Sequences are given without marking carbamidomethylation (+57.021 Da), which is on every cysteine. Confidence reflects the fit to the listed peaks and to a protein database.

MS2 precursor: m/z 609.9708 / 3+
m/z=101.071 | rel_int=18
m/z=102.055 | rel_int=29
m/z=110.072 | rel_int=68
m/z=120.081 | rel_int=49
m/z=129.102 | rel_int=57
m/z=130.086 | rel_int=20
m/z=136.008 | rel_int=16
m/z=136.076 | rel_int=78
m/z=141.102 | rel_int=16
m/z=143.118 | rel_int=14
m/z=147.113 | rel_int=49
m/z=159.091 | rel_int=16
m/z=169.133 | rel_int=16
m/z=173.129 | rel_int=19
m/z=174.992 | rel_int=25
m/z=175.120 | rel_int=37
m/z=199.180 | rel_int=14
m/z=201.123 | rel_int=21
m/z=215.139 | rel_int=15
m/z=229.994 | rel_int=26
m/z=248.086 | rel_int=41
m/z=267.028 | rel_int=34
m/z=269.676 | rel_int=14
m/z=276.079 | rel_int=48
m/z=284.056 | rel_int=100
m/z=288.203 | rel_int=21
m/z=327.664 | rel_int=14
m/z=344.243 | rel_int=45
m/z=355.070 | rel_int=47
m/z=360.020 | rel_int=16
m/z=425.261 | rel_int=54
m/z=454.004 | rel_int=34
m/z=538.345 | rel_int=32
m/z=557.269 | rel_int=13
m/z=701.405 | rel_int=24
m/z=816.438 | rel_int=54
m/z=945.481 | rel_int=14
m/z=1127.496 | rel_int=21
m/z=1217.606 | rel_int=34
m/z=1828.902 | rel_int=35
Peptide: GDDRLPAGTEDYIHIR 99%
Modifications: none
Monoisotopic mass: 1826.8911 Da
Precursor mass error: -0.3 ppm
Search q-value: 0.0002
Source protein: Eukaryotic translation initiation factor 1 (eif1, Q7ZUI8)
Organism: Danio rerio
Neutral mass: 1826.891 Da
Order not fixed by the main ion series: G1-L5, A7-T9
Explained peaks: {"imm. E": 102.055, "imm. H": 110.072, "imm. Y": 136.076, "y1": 175.120, "y4^2": 269.676, "y2": 288.203, "b6^2": 327.664, "y3": 425.261, "y4": 538.345, "b5": 557.269, "y5": 701.405, "y6": 816.438, "y7": 945.481, "b11": 1127.496}

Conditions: The sample was sourced from Danio rerio. Sample details: material: larval heads. Enzymatic digestion was performed using trypsin. Instrument for these spectra: Q Exactive. These are deconvoluted peaks, so an ion of higher charge, the precursor included, can appear at its 1+ m/z.